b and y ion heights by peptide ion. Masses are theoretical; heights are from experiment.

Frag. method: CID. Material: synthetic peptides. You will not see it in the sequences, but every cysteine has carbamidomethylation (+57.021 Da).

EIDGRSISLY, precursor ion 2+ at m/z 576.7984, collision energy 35
182.081 62 y(1)
243.134 12 b(2)
295.165 48 y(2)
382.197 45 y(3)
415.182 2 b(4)
429.719 14 b(8)++
455.735 14 y(8)++
486.261 88 b(9)++
495.281 7 y(4)
512.277 5 y(9)++
582.313 2 y(5)
658.315 2 b(6)
738.414 2 y(6)
771.400 74 b(7)
795.436 21 y(7)
858.432 55 b(8)
910.463 81 y(8)
971.516 100 b(9)

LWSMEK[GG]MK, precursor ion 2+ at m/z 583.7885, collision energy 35
278.153 2 y(2)
300.171 37 b(2)
387.203 7 b(3)
434.207 2 y(6)++
510.736 3 b(7)++
518.243 6 b(4)
520.291 9 y(3)
527.246 37 y(7)++
647.286 3 b(5)
649.334 10 y(4)
780.374 12 y(5)
867.406 100 y(6)
889.424 3 b(6)
1020.464 5 b(7)
1053.486 2 y(7)

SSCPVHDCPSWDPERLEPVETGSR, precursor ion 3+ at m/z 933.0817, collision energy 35
420.220 7 y(4)
531.223 4 b(5)
572.309 7 y(10)++
636.831 1 y(11)++
648.331 1 y(6)
668.282 6 b(6)
685.357 100 y(12)++
742.871 4 y(13)++
745.384 14 y(7)
783.309 9 b(7)
827.817 3 b(14)++
835.910 4 y(14)++
874.427 4 y(8)
879.426 4 y(15)++
905.867 4 b(15)++
943.340 2 b(8)
987.511 4 y(9)
1007.968 40 y(17)++
1026.931 8 b(17)++
1065.481 31 y(18)++
1124.991 3 b(19)++
1127.424 1 b(10)
1134.011 37 y(19)++
1143.612 1 y(10)
1183.545 5 y(20)++
1189.512 8 b(20)++
1232.072 36 y(21)++
1313.504 1 b(11)
1369.707 7 y(12)
1428.531 35 b(12)

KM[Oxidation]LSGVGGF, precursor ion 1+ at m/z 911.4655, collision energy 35
276.138 2 b(2)
280.129 2 y(3)
379.198 3 y(4)
389.222 10 b(3)
436.219 5 y(5)
476.254 17 b(4)
523.251 23 y(6)
533.275 15 b(5)
632.344 100 b(6)
636.335 43 y(7)
689.365 37 b(7)
746.387 37 b(8)
783.371 50 y(8)

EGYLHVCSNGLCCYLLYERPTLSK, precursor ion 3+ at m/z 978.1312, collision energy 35
350.135 3 b(3)
351.219 2 y(6)++
497.272 4 y(8)++
545.329 8 y(5)
553.814 10 y(9)++
559.240 1 b(10)++
600.278 10 b(5)
610.356 4 y(10)++
615.782 3 b(11)++
691.888 3 y(11)++
695.798 2 b(12)++
699.346 14 b(6)
701.430 16 y(6)
771.903 4 y(12)++
775.813 2 b(13)++
830.473 15 y(7)
851.918 9 y(13)++
857.345 5 b(14)++
859.377 6 b(7)
908.460 5 y(14)++
913.887 7 b(15)++
936.971 10 y(15)++
946.409 7 b(8)
993.536 33 y(8)
1037.508 20 y(17)++
1051.960 1 b(17)++
1060.452 4 b(9)
1106.620 24 y(9)
1116.482 2 b(18)++
1117.473 100 b(10)
1167.058 77 y(19)++
1194.532 12 b(19)++
1219.704 12 y(10)
1230.557 7 b(11)
1235.587 44 y(20)++
1243.058 1 b(20)++
1292.130 2 y(21)++
1293.582 3 b(21)++
1350.124 7 b(22)++
1373.661 2 y(22)++
1382.768 4 y(11)
1390.588 2 b(12)
1393.640 9 b(23)++
1542.798 3 y(12)
1550.619 1 b(13)
1702.829 3 y(13)

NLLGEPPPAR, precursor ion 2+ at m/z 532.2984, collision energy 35
175.119 8 y(1)
228.134 21 b(2)
269.161 2 y(5)++
341.218 66 b(3)
343.209 13 y(3)
362.193 1 y(7)++
398.240 12 b(4)
418.735 15 y(8)++
440.262 14 y(4)
475.277 9 y(9)++
527.282 8 b(5)
537.314 20 y(5)
624.335 3 b(6)
666.357 13 y(6)
721.388 6 b(7)
723.378 100 y(7)
818.441 2 b(8)
836.462 51 y(8)
889.478 3 b(9)

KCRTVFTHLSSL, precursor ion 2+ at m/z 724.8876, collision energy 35
419.250 2 y(4)
445.234 2 b(3)
447.237 1 b(7)++
452.250 2 y(8)++
502.774 3 y(9)++
515.766 28 b(8)++
546.282 2 b(4)
556.309 11 y(5)
572.308 100 b(9)++
580.825 1 y(10)++
615.824 53 b(10)++
645.350 15 b(5)
657.357 10 y(6)
659.340 47 b(11)++
660.840 19 y(11)++
792.419 18 b(6)
804.425 6 y(7)
893.466 8 b(7)
903.493 2 y(8)
1004.541 2 y(9)
1030.525 16 b(8)
1143.609 3 b(9)
1160.642 2 y(10)
1320.673 2 y(11)

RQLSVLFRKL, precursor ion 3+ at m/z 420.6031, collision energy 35
132.102 5 y(1)
143.087 3 b(2)++
208.653 2 y(3)++
243.145 13 b(4)++
260.197 3 y(2)
282.187 14 y(4)++
285.167 12 b(2)
292.679 2 b(5)++
338.729 66 y(5)++
349.221 4 b(6)++
388.263 17 y(6)++
398.251 32 b(3)
416.298 3 y(3)
431.779 7 y(7)++
485.283 43 b(4)
488.321 1 y(8)++
500.806 8 b(8)++
552.350 2 y(9)++
563.366 100 y(4)
564.854 67 b(9)++
584.352 86 b(5)
676.450 54 y(5)
697.436 7 b(6)
775.519 8 y(6)
862.551 2 y(7)

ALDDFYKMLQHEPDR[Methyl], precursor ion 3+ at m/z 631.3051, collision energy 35
185.128 2 b(2)
189.135 3 y(1)
300.155 2 b(3)
334.162 5 y(5)++
401.214 17 y(3)
415.182 3 b(4)
454.733 2 y(7)++
520.253 4 y(8)++
530.257 11 y(4)
549.270 1 b(9)++
562.251 2 b(5)
584.301 8 y(9)++
613.300 5 b(10)++
665.832 19 y(10)++
667.316 15 y(5)
681.829 5 b(11)++
725.314 3 b(6)
739.366 18 y(11)++
746.350 17 b(12)++
795.374 4 y(6)
796.880 23 y(12)++
852.390 14 b(14)++
853.409 3 b(7)
854.393 100 y(13)++
908.458 1 y(7)
910.935 2 y(14)++
984.450 3 b(8)
1039.499 2 y(8)
1097.534 3 b(9)
1225.592 4 b(10)

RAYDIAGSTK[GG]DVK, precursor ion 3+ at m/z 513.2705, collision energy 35
147.113 2 y(1)
228.146 8 b(2)
246.181 63 y(2)
302.177 3 y(4)++
310.164 6 b(5)++
345.682 15 b(6)++
352.701 8 y(5)++
361.208 7 y(3)
374.193 8 b(7)++
391.209 2 b(3)
396.217 8 y(6)++
417.709 3 b(8)++
424.727 28 y(7)++
460.246 18 y(8)++
468.233 7 b(9)++
506.236 38 b(4)
574.301 4 y(10)++
589.302 10 b(10)++
603.346 24 y(4)
619.320 60 b(5)
646.815 100 b(11)++
655.833 7 y(11)++
690.357 33 b(6)
691.352 12 y(12)++
696.349 19 b(12)++
704.394 15 y(5)
747.378 13 b(7)
791.426 8 y(6)
834.410 6 b(8)
848.447 27 y(7)
919.484 5 y(8)
935.458 2 b(9)

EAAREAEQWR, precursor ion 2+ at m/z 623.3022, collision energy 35
175.119 2 y(1)
201.087 2 b(2)
272.124 2 b(3)
345.172 3 y(5)++
361.198 13 y(2)
409.693 3 y(6)++
428.225 12 b(4)
443.207 1 b(8)++
487.744 8 y(7)++
489.257 63 y(3)
523.262 18 y(8)++
536.246 7 b(9)++
557.268 15 b(5)
558.781 100 y(9)++
618.299 3 y(4)
628.305 6 b(6)
689.337 42 y(5)
757.348 67 b(7)
818.379 44 y(6)
885.406 39 b(8)
1071.485 26 b(9)

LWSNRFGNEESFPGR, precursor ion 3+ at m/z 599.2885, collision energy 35
300.171 9 b(2)
329.193 6 y(3)
468.215 1 y(8)++
476.262 5 y(4)
488.243 2 b(8)++
501.246 1 b(4)
552.765 4 b(9)++
563.294 14 y(5)
570.259 5 y(10)++
617.286 5 b(10)++
648.310 1 y(11)++
657.347 3 b(5)
660.802 2 b(11)++
692.336 8 y(6)
705.331 5 y(12)++
734.336 2 b(12)++
748.847 100 y(13)++
804.415 1 b(6)
811.373 1 b(14)++
821.379 2 y(7)
841.887 8 y(14)++
861.437 1 b(7)